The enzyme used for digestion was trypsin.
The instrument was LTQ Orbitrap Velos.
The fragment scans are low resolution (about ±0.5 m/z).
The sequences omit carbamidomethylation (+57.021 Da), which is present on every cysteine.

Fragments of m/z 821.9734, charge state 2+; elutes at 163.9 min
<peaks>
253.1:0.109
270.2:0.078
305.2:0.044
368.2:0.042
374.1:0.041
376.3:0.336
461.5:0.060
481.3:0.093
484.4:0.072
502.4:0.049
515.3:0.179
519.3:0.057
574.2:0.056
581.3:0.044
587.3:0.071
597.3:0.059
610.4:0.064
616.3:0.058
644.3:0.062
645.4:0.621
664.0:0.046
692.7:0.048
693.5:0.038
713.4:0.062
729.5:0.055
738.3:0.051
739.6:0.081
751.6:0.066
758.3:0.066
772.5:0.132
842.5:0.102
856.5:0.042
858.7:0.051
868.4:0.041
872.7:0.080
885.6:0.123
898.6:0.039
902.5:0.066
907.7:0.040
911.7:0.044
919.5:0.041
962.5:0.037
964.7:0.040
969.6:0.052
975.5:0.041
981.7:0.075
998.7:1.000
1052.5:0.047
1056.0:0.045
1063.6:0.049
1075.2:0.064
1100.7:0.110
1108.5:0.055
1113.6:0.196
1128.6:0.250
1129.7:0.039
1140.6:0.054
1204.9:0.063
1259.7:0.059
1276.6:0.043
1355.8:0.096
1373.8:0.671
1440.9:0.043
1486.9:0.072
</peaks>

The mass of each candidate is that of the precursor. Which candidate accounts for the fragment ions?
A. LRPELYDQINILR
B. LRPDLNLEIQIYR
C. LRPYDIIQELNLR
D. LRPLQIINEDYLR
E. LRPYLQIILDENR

Answer: C, LRPYDIIQELNLR.

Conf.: 99%
Fragment ions: 253.1 (b2-NH3) | 502.4 (a4) | 515.3 (y4) | 644.3 (y5) | 645.4 (b5) | 772.5 (y6) | 885.6 (y7) | 998.7 (y8) | 1100.7 (a9) | 1113.6 (y9) | 1128.6 (b9) | 1129.7 (b9 isotope) | 1259.7 (y10-NH3) | 1276.6 (y10) | 1355.8 (b11) | 1373.8 (y11) | 1440.9 (a12)